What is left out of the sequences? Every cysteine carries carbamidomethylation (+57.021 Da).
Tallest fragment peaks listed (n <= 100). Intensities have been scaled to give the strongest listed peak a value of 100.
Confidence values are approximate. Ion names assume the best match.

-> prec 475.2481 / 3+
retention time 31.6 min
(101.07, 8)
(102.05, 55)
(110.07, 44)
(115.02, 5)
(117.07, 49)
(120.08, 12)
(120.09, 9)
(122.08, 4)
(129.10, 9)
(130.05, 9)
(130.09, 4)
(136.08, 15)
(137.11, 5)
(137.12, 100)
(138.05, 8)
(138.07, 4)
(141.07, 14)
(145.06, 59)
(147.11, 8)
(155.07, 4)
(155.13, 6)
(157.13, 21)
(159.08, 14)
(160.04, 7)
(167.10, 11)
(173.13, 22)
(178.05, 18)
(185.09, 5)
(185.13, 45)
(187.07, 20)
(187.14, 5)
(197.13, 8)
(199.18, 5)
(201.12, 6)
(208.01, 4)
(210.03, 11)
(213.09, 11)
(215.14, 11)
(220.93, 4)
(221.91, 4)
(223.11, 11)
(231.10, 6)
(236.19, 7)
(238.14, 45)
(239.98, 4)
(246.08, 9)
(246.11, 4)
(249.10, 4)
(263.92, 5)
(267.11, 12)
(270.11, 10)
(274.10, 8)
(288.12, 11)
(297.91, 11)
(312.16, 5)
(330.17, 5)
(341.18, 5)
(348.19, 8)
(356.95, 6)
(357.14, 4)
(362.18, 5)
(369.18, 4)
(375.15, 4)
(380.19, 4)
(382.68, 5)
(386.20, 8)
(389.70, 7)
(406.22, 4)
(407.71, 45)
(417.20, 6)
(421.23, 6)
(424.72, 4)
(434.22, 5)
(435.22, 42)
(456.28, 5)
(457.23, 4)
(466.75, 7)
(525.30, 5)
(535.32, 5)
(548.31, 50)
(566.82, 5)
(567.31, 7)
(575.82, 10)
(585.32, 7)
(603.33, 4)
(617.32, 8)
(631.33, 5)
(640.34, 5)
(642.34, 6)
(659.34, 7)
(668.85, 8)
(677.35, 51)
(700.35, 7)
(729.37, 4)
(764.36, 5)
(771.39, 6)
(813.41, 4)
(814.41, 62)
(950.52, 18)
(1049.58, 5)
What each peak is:
| m/z | ion |
|---|---|
| 814.41 | y6 |
| 145.06 | b2 |
| 102.05 | imm. E |
| 677.35 | y5 |
| 548.31 | y4 |
| 117.07 | a2 |
| 185.13 | y1 |
| 407.71 | y6(2+) |
| 110.07 | imm. H |
| 435.22 | y3 |
| 173.13 | internal TV-28 |
| 187.07 | internal GE |
| 950.52 | y7 |
| 136.08 | imm. Y |
| 159.08 | internal GE-28 |
| 267.11 | internal HE |
| 213.09 | internal ET-18 |
| 288.12 | internal GET |
| 270.11 | internal GET-18 |
| 575.82 | y9(2+) |
| 274.10 | b3 |
| 348.19 | y2 |
| 668.85 | y11(2+) |
| 236.19 | internal VK[+8.0142] |
| 659.34 | y5-18 |
| 466.75 | y7-18(2+) |
| 201.12 | internal TV |
| 231.10 | internal ET |
| 525.30 | y8(2+) |
| 1049.58 | y8 |
| 312.16 | internal ETV-18 |
| 362.18 | internal HEI-18 |
| 640.34 | y10(2+) |
| 330.17 | internal ETV |
| 566.82 | y9-18(2+) |
| 249.10 | internal HE-18 |
| 357.14 | b4-18 |
| 375.15 | b4 |
| 380.19 | internal HEI |
| 729.37 | b7-18 |
| 246.11 | a3 |
Proposed peptides:
1. SGETVK[+8.0142]HEISYR[+10.0083] (confidence 99%)
PTMs: a heavy SILAC label on K6 and a heavy SILAC label on R12
Molecular formula: C48[13C]12H96N12[15N]6O21
Calculated monoisotopic mass: 1422.7222 Da
Precursor error: +0.2 ppm
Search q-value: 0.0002
Source protein: Protein CASC3 (CASC3, O15234)
Precursor neutral mass: 1422.722 Da
Order not shown by the fragments: none

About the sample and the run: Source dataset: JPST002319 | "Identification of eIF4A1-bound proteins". Organism: Homo sapiens. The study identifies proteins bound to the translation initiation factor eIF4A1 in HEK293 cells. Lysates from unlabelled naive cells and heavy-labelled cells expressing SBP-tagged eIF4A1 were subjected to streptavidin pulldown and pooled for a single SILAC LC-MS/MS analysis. Recorded for this sample: strain: HEK293; material: cells; extract: streptavidin pulldown; silac mix: light naive cells vs heavy SBP-tagged eIF4A1-expressing cells. enzyme=trypsin. Measured on Q Exactive.